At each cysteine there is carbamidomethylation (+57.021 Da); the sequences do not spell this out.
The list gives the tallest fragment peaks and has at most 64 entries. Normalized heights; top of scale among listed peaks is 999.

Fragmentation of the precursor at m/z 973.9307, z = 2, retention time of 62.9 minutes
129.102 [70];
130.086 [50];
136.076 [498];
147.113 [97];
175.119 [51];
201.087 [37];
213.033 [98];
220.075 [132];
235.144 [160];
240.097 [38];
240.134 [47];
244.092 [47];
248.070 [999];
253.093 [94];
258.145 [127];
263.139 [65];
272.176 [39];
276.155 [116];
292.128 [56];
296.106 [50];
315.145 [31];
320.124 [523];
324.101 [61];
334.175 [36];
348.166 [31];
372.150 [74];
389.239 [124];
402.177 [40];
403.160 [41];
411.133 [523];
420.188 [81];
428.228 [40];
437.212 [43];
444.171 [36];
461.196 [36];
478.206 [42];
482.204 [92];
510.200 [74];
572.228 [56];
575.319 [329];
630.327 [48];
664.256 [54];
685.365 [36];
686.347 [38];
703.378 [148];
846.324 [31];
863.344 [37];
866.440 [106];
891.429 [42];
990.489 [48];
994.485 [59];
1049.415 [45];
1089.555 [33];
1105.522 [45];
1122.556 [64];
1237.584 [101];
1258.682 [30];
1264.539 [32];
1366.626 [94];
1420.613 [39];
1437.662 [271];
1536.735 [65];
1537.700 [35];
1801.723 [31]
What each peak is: y_1+ at 147.113 | y_2+ at 276.155 | y_3+ at 389.239 | y_4+ at 575.319 | y_5+ at 703.378 | y_6+ at 866.440 | y_8+ at 1122.556 | y_9+ at 1237.584 | y_10+ at 1366.626 | y_11+ at 1437.662 | y_12+ at 1536.735 | b_2+ at 248.070 | b_3+ at 411.133 | b_4+ at 510.200 | y_1-H2O+ at 129.102 | y_1-NH3+ at 130.086 | y_2-H2O+ at 258.145 | y_5-H2O+ at 685.365 | y_5-NH3+ at 686.347 | y_8-NH3+ at 1105.522 | a_2+ at 220.075 | a_4+ at 482.204 | int AE at 201.087 | int YV-CO at 235.144 | int DQ at 244.092 | int YV at 263.139 | int QY at 292.128 | int CY-CO at 296.106 | int QW at 315.145 | int CY at 324.101 | int YVA at 334.175 | int DQQ at 372.150 | int QQY at 420.188 | int QWL at 428.228 | int AEDQ at 444.171 | int YQW at 478.206 | Imm-Y at 136.076
Best match: SCYVAEDQQYQWLEK 0.99
Modified residues: only the fixed ones
Formula: C86H123N21O29S
Monoisotopic mass: 1945.8516 Da
Explained intensity: 75%
Cleavages seen: 12 of 14
Protein match: Proteasome assembly chaperone 1 (PSMG1, O95456)
Residues: 138-152
Taxon: Homo sapiens
Precursor neutral mass: 1945.847 Da
Stretches of unproven order: S1-C2

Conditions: Taxonomy: Homo sapiens. Ions fragmented via HCD.